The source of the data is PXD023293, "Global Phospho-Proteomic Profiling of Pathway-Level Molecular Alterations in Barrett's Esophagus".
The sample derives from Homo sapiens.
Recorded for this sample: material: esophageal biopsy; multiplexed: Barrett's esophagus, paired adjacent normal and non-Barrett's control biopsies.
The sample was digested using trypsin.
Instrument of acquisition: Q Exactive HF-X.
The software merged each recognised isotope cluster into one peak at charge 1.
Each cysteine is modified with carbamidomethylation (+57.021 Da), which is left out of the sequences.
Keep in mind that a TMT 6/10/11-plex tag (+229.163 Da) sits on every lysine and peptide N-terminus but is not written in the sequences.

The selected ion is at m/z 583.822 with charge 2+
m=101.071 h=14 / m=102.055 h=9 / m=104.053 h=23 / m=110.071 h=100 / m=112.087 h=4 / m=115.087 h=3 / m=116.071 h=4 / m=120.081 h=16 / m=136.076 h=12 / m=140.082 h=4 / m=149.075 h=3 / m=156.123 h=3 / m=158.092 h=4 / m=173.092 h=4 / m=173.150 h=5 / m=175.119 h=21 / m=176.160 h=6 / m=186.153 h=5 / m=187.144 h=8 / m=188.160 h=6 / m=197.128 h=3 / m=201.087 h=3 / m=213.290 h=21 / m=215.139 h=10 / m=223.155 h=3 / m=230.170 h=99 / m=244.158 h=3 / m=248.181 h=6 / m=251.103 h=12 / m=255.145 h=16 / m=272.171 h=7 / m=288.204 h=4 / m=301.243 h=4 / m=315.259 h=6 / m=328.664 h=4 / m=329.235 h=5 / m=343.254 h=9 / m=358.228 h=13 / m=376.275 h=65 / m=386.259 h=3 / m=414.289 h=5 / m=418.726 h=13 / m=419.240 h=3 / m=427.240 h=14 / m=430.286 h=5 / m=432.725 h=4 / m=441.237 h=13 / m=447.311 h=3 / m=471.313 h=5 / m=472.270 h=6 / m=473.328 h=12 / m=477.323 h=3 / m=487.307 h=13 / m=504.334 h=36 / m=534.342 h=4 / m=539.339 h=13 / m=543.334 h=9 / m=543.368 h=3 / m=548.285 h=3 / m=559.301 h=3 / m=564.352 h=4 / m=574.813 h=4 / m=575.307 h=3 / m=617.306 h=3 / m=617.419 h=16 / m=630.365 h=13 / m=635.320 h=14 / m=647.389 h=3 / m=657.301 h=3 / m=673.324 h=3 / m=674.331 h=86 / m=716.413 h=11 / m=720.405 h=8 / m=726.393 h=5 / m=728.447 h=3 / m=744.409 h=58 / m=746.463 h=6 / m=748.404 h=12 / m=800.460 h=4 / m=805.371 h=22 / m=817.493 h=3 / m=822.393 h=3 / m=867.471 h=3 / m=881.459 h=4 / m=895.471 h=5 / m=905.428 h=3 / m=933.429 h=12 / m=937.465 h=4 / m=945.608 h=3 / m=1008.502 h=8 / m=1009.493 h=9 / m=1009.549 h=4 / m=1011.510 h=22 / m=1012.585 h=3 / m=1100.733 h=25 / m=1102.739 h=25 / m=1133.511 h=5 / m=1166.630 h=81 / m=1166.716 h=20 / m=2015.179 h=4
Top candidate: SSGSSLFPR
Chance of being right: 0.90
Elemental formula: C48[13C]4H84N13[15N]O16 | Monoisotopic mass: 1165.6294 Da | Intensity explained: 24% | Cleavages seen: 5 of 8 | Source protein: PAXIP1-associated glutamate-rich protein 1 (PAGR1, Q9BTK6) | Location: 242-250 | Organism: Homo sapiens | Neutral mass: 1165.629 Da
Fragment assignments: 230.170 [tag ion], 1166.630 [p], 175.119 [y1], 255.145 [y2-NH3], 120.081 [F immonium], 635.320 [b5], 748.404 [b6], 720.405 [a6], 272.171 [y2], 895.471 [b7], 158.092 [y1-NH3], 112.087 [R-NH3 immonium], 574.813 [p-H2O 2+], 617.306 [b5-H2O], 419.240 [y3], 548.285 [b4], 575.307 [p-NH3 2+]